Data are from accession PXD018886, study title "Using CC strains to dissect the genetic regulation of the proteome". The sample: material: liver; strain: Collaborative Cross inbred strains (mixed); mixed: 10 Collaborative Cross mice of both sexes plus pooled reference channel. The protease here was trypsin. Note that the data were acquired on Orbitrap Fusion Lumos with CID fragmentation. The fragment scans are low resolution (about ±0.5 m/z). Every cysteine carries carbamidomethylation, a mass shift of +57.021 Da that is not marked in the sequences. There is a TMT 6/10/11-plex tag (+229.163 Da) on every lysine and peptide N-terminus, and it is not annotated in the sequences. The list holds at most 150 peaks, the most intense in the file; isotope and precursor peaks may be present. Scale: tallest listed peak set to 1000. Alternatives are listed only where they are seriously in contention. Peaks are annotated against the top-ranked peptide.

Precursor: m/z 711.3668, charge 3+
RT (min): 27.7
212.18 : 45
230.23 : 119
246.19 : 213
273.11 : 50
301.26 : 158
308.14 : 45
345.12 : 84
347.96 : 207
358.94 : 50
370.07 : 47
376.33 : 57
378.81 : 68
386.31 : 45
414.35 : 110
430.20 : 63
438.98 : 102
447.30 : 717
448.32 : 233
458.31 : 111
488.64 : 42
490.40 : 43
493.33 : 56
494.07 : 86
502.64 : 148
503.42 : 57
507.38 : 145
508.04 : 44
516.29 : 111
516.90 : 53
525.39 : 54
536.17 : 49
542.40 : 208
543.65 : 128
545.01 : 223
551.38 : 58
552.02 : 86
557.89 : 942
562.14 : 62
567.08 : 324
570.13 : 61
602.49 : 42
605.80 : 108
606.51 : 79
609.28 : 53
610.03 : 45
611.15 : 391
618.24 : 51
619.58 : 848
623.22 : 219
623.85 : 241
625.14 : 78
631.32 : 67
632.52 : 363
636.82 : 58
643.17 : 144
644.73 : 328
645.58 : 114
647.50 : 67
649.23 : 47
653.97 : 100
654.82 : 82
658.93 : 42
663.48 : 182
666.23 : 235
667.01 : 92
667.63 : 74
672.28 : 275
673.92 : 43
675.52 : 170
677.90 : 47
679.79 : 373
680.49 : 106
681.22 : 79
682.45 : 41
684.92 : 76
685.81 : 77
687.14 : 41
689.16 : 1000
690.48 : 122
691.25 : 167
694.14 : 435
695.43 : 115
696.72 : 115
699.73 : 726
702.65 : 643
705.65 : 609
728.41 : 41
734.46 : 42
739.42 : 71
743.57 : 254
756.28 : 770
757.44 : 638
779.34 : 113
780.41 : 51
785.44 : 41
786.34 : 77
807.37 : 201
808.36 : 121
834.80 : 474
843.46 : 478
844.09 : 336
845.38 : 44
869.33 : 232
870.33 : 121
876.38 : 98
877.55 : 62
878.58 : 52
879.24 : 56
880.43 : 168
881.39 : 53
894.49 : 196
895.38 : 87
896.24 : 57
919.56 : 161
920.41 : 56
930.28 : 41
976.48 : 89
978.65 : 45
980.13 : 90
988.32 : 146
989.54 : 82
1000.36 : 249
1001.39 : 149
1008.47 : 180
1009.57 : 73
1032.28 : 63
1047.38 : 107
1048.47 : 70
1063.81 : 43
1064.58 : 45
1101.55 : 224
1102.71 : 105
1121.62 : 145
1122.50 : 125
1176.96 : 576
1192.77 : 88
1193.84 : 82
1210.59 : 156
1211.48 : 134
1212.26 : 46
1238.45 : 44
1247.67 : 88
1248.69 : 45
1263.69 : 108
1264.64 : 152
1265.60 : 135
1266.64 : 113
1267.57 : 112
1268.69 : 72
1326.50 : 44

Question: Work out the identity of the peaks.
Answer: 447.30 y4 | 562.14 y5 | 756.28 y7 | 869.33 y8 | 1000.36 y9 | 1101.55 y10 | 551.38 y10++ | 1238.45 y11 | 663.48 y12++ | 345.12 b1 | 458.31 b2 | 694.14 b4 | 807.37 b5 | 516.29 b7++ | 567.08 b8++ | 1263.69 b9 | 632.52 b9++ | 689.16 b10++ | 843.46 b13++ | 876.38 b6-H2O | 557.89 b8-H2O++ | 679.79 b10-H2O++ | 619.58 y11++ or y6 | 894.49 b6 or y16++ | 705.65 parent-H2O+++ | 448.32 y4 13C | 808.36 b5 13C | 870.33 y8 13C | 877.55 b6-H2O 13C | 1001.39 y9 13C | 1102.71 y10 13C

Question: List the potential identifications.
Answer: DLVHLSHTMLHGDGTNR
Confidence in the match: near certain

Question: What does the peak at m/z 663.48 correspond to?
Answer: The ion at m/z 663.48 is y12++, corresponding to the last 12 residues (SHTMLHGDGTNR), charge 2+.

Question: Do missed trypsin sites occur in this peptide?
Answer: No.